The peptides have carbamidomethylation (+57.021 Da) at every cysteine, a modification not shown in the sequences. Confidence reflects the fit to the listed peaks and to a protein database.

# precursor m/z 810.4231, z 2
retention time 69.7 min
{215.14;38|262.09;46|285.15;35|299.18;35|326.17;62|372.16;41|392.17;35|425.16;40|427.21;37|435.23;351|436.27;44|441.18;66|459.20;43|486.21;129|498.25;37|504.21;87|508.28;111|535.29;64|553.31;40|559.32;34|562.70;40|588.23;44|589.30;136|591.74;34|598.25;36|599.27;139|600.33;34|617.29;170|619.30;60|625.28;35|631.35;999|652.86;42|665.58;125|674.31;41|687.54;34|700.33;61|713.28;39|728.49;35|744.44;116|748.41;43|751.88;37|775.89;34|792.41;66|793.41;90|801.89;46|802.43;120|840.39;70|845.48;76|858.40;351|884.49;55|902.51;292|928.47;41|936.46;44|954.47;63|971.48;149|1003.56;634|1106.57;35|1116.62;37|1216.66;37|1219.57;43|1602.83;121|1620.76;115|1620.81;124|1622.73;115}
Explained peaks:
- a2, 215.14
- internal M(ox)N, 262.09
- b3-CH4SO, 326.17
- b3-H2O, 372.16
- y3, 435.23
- b4-H2O, 486.21
- b4, 504.21
- a5, 589.30
- b5-H2O, 599.27
- b5, 617.29
- y5, 631.35
- b6-H2O, 700.33
- y6, 744.44
- y7, 845.48
- b8-H2O, 858.40
- y8-H2O, 884.49
- y8, 902.51
- b9-H2O, 971.48
- y9, 1003.56
Top candidate: ELM(ox)NLTGTIPVPYR
How sure: 0.99
Molecular formula: C72H118N18O22S
Precursor error: -4.5 ppm
Intensity explained: 61%
Protein match: Tumor susceptibility 101 (TSG101, A0AAA9SNC1)
Organism: Bos taurus
Residues whose order the peaks leave open: E1-N4, P10-V11, P12-R14

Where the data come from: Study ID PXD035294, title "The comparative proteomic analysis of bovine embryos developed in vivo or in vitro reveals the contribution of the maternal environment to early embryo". Species sampled: Bos taurus. Proteolytic enzyme: trypsin. The measurements were made on timsTOF.